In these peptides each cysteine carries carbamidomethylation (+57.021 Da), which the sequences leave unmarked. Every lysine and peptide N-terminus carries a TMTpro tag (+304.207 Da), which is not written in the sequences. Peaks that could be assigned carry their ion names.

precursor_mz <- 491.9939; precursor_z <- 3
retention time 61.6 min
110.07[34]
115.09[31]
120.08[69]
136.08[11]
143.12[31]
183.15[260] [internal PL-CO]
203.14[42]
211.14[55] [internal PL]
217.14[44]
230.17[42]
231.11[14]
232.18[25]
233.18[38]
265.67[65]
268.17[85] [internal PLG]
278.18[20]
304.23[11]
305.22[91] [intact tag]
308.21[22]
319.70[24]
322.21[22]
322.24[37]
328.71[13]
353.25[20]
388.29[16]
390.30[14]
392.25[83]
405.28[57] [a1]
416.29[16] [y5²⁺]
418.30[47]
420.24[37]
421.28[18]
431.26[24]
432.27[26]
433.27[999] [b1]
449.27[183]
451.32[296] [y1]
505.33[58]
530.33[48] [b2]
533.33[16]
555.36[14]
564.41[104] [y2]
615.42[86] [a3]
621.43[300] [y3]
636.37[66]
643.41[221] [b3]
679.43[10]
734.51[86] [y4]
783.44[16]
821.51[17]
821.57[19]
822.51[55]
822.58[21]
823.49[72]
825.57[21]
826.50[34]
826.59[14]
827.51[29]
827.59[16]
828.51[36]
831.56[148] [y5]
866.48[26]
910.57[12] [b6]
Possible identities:
1. QPLPLGLK, 90%
2. QPLPLGIK, 10%
Theoretical neutral mass: 1472.9576 Da; Intensity explained: 64%; Cleavages seen: 7 of 7; Neutral mass: 1472.960 Da; Order not shown by the fragments: none

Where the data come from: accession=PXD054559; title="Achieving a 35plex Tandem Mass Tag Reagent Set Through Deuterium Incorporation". Organism(s): Homo sapiens. Sample conditions: material: cells. The sample was digested using trypsin. Fragmentation mode: HCD.